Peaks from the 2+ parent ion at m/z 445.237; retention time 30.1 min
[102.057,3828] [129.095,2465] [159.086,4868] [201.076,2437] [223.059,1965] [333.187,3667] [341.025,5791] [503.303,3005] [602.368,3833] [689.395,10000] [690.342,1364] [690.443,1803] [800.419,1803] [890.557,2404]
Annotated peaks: y2+ = 333.187; y4+ = 503.303; y5+ = 602.368; y6+ = 689.395; y7-H2O+ = 800.419
Sequence: AESVGLWK
Match probability: 0.90
Alternative assignments: none in contention
Modified residues: none
Elemental formula: C41H64N10O12
Intensity explained: 45%
Measured neutral mass: 888.459 Da
Stretches of unproven order: A1-E2, G5-L6, W7-K8

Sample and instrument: Proteins were proteolysed with trypsin. The measurements were made on TripleTOF 5600.